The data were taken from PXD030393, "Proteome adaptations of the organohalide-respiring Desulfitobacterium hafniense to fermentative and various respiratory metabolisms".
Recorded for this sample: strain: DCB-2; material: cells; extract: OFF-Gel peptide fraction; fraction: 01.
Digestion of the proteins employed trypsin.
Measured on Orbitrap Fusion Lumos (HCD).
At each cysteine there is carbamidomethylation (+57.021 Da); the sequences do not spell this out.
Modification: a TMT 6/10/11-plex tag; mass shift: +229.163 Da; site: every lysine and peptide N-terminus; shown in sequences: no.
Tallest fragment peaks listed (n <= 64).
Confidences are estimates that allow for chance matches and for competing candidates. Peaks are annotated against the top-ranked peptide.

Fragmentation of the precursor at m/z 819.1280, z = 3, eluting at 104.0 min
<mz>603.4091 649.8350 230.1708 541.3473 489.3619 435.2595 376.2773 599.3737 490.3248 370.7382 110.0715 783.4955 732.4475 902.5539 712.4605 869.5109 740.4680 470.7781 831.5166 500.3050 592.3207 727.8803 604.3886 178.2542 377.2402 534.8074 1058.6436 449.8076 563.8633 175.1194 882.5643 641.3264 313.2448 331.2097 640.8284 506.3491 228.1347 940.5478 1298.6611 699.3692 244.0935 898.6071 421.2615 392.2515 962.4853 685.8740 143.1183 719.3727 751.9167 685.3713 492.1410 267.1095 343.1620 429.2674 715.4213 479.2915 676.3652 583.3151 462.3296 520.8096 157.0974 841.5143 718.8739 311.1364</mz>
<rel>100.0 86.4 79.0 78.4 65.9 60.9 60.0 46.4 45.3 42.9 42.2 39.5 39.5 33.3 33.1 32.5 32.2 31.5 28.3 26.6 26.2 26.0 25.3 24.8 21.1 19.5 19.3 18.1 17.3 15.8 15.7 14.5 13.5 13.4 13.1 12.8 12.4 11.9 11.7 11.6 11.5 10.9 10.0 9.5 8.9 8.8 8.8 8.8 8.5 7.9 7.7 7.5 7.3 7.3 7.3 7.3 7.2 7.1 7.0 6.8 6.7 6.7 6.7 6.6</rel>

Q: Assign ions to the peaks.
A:
y1 +K: 376.2773
y2 +I: 489.3619
y3 +D: 604.3886
y4 +Q: 732.4475
y5 +V: 831.5166
y6 +A: 902.5539
y8 +GV: 1058.6436
b1 +F: 377.2402
b2 +L: 490.3248
b3 +L: 603.4091
b4 +H: 740.4680
b4²⁺: 370.7382
b5 +E: 869.5109
b5²⁺: 435.2595
b6 +A: 940.5478
b6²⁺: 470.7781
b7²⁺ +Q: 534.8074
b8²⁺ +D: 592.3207
b9 +D: 1298.6611
b9²⁺: 649.8350
b10²⁺ +V: 699.3692
b11²⁺ +G: 727.8803
y4-NH3: 715.4213
y11-NH3²⁺: 685.8740
b8-H2O²⁺: 583.3151
b9-H2O²⁺: 640.8284
b9-NH3²⁺: 641.3264
b11-H2O²⁺: 718.8739
b11-NH3²⁺: 719.3727
a2: 462.3296
a5: 841.5143
internal VG: 157.0974
internal VQ: 228.1347
internal QD: 244.0935
internal HE: 267.1095
internal VQD: 343.1620
immonium H: 110.0715
whole tag: 230.1708

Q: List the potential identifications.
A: FLLHEAQDDVGVAVQDIK
Certainty: 99%

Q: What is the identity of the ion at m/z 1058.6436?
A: The peak at m/z 1058.6436 is the ion y8, which here means the last 8 residues (GVAVQDIK), charge 1+.

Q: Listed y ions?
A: y1, y2, y3, y4, y5, y6 and y8.

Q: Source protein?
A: SAF domain protein (Dhaf_4419, B8FVM2), residues 6 to 23.